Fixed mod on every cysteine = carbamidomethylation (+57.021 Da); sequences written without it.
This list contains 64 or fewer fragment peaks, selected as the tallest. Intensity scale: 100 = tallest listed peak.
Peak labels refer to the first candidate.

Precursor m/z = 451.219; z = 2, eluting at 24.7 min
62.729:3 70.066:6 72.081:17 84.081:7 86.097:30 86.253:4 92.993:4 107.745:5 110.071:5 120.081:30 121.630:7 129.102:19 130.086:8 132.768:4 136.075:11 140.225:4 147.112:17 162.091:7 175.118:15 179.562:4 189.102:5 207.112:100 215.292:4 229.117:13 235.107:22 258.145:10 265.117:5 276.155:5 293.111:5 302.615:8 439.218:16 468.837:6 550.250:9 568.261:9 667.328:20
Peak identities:
147.112  y1 +K
276.155  y2 +E
439.218  y3 +Y
568.261  y4 +E
667.328  y5 +V
235.107  b2 +SF
129.102  y1-H2O
130.086  y1-NH3
258.145  y2-H2O
550.250  y4-H2O
207.112  a2
229.117  VE internal
265.117  EY-CO internal
293.111  EY internal
72.081  V immonium
84.081  K-NH3 immonium
120.081  F immonium
136.075  Y immonium
Assignment: SFVEYEK [0.99]
Formula: C42H60N8O14 | Explained intensity: 73% | Cleavages seen: 5 of 6 | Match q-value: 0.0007 | Protein match: AMP-dependent synthetase/ligase domain-containing protein (ASPBRDRAFT_43208, A0A1L9UJP5) | Observed mass: 900.423 Da | Residues whose order the peaks leave open: S1-F2

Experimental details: Derived from Aspergillus brasiliensis CBS 101740. Sample conditions: strain: CBS 101740; material: conidia; treatment: pulsed light; dose: 1.24 J/cm2. Proteins were subjected to digestion with trypsin. Recorded on Q Exactive HF.